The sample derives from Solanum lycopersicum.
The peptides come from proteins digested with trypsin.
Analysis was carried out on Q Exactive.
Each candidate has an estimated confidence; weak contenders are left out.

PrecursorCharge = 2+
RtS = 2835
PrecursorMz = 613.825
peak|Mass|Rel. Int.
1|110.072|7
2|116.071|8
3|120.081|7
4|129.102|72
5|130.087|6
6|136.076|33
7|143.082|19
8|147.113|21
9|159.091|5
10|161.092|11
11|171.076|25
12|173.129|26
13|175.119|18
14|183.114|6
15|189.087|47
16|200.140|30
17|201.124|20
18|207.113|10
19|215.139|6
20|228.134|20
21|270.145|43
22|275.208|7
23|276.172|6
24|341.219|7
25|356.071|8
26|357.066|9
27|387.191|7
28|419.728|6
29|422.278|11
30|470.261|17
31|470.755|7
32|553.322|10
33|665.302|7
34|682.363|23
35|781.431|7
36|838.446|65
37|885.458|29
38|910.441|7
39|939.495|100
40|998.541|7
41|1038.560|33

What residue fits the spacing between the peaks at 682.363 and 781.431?
The residue matching the gap of 99.068 is valine (V), residue mass 99.068.

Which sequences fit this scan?
STVTGVEMFKK
Match confidence: 0.99

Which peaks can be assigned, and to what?
120.081	immonium F
129.102	y1-H2O
130.087	y1-NH3
147.113	y1
161.092	a2
171.076	b2-H2O
173.129	internal-TV-CO
183.114	internal-TV-H2O
189.087	b2
201.124	internal-TV
270.145	b3-H2O
275.208	y2
276.172	internal-FK
419.728	y7^2+
422.278	y3
470.261	y8^2+
553.322	y4
682.363	y5
781.431	y6
838.446	y7
939.495	y8
1038.560	y9

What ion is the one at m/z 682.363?
It is y5 at m/z 682.363: the last 5 residues (EMFKK), charge 1+.

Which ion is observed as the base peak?
It is y8 at m/z 939.495: the last 8 residues (TGVEMFKK), charge 1+.

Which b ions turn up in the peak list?
b2.

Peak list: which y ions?
y1, y2, y3, y4, y5, y6, y7, y8 and y9.